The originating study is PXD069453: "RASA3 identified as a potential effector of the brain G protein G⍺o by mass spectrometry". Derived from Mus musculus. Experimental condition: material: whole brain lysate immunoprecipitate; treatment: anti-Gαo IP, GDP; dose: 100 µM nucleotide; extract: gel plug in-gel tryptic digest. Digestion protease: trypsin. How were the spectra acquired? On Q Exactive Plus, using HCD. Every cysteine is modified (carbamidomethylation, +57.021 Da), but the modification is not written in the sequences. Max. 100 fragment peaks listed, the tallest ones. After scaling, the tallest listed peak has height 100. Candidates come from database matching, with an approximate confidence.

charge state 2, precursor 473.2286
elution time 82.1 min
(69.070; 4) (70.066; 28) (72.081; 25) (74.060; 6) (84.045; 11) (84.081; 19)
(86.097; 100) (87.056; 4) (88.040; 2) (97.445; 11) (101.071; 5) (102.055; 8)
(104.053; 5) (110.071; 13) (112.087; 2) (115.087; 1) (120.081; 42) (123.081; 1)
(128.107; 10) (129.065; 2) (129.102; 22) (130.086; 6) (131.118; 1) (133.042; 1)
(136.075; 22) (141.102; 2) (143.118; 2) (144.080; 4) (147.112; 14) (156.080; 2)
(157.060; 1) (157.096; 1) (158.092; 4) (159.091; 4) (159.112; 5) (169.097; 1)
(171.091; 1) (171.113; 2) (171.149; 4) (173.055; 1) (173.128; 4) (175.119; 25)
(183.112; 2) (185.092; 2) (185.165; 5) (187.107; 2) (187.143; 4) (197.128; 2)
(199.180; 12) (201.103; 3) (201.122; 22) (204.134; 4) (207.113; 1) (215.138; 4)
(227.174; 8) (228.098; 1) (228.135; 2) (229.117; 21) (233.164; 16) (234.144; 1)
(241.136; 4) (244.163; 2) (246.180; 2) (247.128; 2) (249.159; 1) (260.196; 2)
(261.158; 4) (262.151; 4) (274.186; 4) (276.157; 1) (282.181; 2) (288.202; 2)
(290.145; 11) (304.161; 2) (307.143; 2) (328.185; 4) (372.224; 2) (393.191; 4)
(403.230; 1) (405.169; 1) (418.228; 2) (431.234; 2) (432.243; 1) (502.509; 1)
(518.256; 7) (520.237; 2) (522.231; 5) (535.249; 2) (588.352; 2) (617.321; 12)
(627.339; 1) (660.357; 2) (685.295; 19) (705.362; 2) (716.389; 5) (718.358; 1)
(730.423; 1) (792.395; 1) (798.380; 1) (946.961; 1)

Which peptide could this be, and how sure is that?
* FLYEMSR | 0.99

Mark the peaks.
86.097: L/I immonium; 120.081: F immonium; 175.119: y1; 136.075: Y immonium; 685.295: y5; 233.164: a2; 84.045: E-H2O immonium; 102.055: E immonium; 104.053: M immonium; 522.231: y4; 393.191: y3; 261.158: b2; 158.092: y1-NH3; 262.151: y2; 112.087: R-NH3 immonium; 535.249: b4-H2O; 798.380: y6

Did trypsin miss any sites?
No missed cleavages.

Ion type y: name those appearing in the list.
y1, y2, y3, y4, y5 and y6.